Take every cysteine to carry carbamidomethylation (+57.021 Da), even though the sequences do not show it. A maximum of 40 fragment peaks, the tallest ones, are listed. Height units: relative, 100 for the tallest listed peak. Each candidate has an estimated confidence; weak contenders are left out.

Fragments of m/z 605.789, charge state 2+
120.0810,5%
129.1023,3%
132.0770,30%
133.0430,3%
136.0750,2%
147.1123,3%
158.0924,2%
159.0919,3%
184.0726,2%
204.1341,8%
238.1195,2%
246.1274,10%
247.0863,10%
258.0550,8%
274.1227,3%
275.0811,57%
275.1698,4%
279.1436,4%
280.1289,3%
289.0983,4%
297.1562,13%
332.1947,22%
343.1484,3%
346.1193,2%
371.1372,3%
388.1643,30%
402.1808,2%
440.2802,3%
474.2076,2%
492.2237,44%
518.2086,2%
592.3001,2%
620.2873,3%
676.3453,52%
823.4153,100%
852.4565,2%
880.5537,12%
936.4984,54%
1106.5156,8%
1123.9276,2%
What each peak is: 147.1123: y1 +K, 204.1341: y2 +G, 275.1698: y3 +A, 332.1947: y4 +G, 492.2237: y5 +C, 676.3453: y7 +AI, 823.4153: y8 +F, 936.4984: y9 +L, 275.0811: b2 +NC, 388.1643: b3 +L, 129.1023: y1-18, 258.0550: b2-17, 371.1372: b3-17, 518.2086: b4-17, 247.0863: a2, 246.1274: CL-28 internal, 274.1227: CL internal, 289.0983: CGA internal, 346.1193: CGAG internal, 402.1808: AICG internal, 120.0810: imm(F), 133.0430: imm(C(cam))
Candidate: NCLFAICGAGK
Confidence: high
Alternative assignments: nothing close
Formula: C51H83N15O15S2
Share of listed intensity explained: 82%
Taxon: Trichoplusia ni
Measured neutral mass: 1209.563 Da
Residues the ladder does not order: N1-C2, A5-I6

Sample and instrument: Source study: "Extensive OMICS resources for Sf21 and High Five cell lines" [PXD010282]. The study covers Spodoptera frugiperda and Trichoplusia ni. Sample conditions: strain: High Five; material: cells; extract: tryptic peptides, high pH reversed-phase prefractionated; method: MaxQuant Andromeda peak list, HCD FTMS. The digesting enzyme was trypsin. The peak lists were processed by MaxQuant, which moves fragments of known charge to their 1+ m/z.